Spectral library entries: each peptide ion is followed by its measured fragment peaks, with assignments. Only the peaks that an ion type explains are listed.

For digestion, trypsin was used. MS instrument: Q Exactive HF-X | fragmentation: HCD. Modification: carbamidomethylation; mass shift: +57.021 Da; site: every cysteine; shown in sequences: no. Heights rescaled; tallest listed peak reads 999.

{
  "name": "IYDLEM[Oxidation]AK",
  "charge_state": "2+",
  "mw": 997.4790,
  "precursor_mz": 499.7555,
  "peaks": [[129.104, 274, "y1-H2O"], [130.088, 80, "y1-NH3"], [136.078, 999, "immonium Y"], [147.115, 174, "y1"], [218.153, 57, "y2"], [229.121, 40, "internal DL"], [249.163, 965, "a2"], [277.158, 141, "b2"], [279.100, 43, "internal YD"], [301.191, 85, "y3-CH4SO"], [358.165, 68, "internal DLE"], [365.190, 135, "y3"], [392.188, 95, "b3"], [476.223, 42, "y4-H2O"], [494.235, 112, "y4"], [505.204, 52, "internal DLEM[Oxidation]"], [543.321, 120, "y5-CH4SO"], [607.320, 248, "y5"], [658.349, 570, "y6-CH4SO"], [722.348, 852, "y6"], [821.414, 327, "y7-CH4SO"], [885.414, 491, "y7"]]
}
Probability: 99%

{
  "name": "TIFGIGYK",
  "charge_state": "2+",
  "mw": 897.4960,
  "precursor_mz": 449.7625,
  "peaks": [[120.083, 830, "immonium F"], [129.104, 105, "y1-H2O"], [130.088, 33, "y1-NH3"], [136.077, 34, "immonium Y"], [147.115, 80, "y1"], [187.147, 999, "a2"], [215.142, 146, "b2"], [310.181, 48, "y2"], [367.202, 114, "y3"], [375.209, 21, "internal FGIG"], [480.288, 40, "y4"], [537.310, 107, "y5"], [684.380, 521, "y6"], [797.467, 17, "y7"]]
}
Probability: 99%